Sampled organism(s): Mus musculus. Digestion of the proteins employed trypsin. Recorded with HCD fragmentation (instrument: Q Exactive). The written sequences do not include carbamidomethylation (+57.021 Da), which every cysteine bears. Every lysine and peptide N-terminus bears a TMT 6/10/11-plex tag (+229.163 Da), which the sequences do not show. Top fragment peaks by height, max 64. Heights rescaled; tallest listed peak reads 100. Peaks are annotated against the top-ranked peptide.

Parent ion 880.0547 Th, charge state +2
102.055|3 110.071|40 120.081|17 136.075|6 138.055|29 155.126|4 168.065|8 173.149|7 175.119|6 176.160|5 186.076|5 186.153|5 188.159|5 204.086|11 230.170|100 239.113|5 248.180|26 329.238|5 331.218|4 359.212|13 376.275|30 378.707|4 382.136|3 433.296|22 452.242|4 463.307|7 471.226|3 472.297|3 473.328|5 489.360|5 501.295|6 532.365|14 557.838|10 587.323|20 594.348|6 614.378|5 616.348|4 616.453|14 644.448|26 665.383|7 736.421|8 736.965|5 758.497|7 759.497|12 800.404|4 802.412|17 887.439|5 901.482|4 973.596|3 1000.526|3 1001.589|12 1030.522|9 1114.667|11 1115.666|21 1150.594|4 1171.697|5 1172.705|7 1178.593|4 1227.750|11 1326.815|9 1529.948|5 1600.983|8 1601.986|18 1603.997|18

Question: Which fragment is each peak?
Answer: 376.275 = y1 +K, 433.296 = y2 +G, 532.365 = y3 +V, 1115.666 = y8, 736.965 = y9^2+ +K, 644.448 = b2 +GK, 1001.589 = b5 +PME, 501.295 = b5^2+, 1114.667 = b6 +L, 557.838 = b6^2+, 1227.750 = b7 +I, 614.378 = b7^2+, 1326.815 = b8 +V, 616.453 = a2, 471.226 = int(PMEL), 102.055 = imm E, 230.170 = cleaved tag

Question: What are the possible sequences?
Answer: GKPMELIVGK
Confidence: secure, 99%
Other candidates: n/a